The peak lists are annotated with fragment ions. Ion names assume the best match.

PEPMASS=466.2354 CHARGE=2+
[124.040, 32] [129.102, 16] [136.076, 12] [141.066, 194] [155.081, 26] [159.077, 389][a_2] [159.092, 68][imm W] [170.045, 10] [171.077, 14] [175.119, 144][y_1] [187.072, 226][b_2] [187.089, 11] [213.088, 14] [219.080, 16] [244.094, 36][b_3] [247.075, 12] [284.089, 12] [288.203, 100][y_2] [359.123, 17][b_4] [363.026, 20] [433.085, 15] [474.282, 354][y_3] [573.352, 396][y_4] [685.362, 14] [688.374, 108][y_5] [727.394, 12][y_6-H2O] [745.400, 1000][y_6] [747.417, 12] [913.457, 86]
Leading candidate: GEGDVWLR (99%)
Mass error: +0.3 ppm
Intensity explained: 85%
Bonds covered: 6 of 7
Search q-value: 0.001
Precursor neutral mass: 930.456 Da
Stretches of unproven order: G1-E2

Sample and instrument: The study covers Spodoptera frugiperda and Trichoplusia ni. Experimental condition: strain: High Five; material: cells; extract: tryptic peptides, high pH reversed-phase prefractionated; method: MaxQuant Andromeda peak list, HCD FTMS. Digested with trypsin. Fragments with a clear isotope pattern were recalculated as singly charged ions.